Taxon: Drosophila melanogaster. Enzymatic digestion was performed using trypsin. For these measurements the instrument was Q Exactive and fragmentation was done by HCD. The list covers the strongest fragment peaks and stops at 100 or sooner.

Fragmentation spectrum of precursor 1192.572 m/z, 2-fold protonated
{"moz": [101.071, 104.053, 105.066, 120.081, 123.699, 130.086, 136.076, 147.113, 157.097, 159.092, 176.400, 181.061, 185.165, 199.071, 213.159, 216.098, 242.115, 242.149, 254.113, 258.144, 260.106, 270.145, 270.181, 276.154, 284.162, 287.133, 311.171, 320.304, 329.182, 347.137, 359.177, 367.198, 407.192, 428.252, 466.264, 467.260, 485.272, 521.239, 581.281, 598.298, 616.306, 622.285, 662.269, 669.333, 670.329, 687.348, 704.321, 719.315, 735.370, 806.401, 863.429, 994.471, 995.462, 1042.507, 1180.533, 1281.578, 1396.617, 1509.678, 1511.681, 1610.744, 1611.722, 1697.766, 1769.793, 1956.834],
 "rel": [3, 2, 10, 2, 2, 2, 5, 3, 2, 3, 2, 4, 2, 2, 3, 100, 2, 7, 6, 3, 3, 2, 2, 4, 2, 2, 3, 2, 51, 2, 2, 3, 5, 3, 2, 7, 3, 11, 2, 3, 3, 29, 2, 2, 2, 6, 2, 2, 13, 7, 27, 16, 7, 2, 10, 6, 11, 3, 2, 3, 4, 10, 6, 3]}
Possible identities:
1. SQIVGMASTLDTWMGAITNMEK: very high, 99%
Mods: none; Elemental formula: C101H166N26O34S3; Explained intensity: 82%; Bond coverage: 19 of 21; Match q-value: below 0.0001; Stretches of unproven order: S1-Q2, T9-L10
Assignments:
| m/z | ion |
|---|---|
| 147.113 | y1 +K |
| 276.154 | y2 +E |
| 407.192 | y3 +M |
| 521.239 | y4 +N |
| 622.285 | y5 +T |
| 735.370 | y6 +I |
| 806.401 | y7 +A |
| 863.429 | y8 +G |
| 994.471 | y9 +M |
| 1180.533 | y10 +W |
| 1281.578 | y11 +T |
| 1396.617 | y12 +D |
| 1610.744 | y14 +TL |
| 1697.766 | y15 +S |
| 216.098 | b2 +SQ |
| 329.182 | b3 +I |
| 428.252 | b4 +V |
| 485.272 | b5 +G |
| 616.306 | b6 +M |
| 687.348 | b7 +A |
| 130.086 | y1-NH3 |
| 258.144 | y2-H2O |
| 199.071 | b2-NH3 |
| 311.171 | b3-H2O |
| 467.260 | b5-H2O |
| 598.298 | b6-H2O |
| 669.333 | b7-H2O |
| 670.329 | b7-NH3 |
| 157.097 | internal VG |
| 185.165 | internal IV-CO |
| 213.159 | internal IV |
| 242.149 | internal QI |
| 260.106 | internal GMA |
| 270.181 | internal IVG |
| 347.137 | internal TNM |
| 101.071 | immonium Q |
| 104.053 | immonium M |
| 159.092 | immonium W |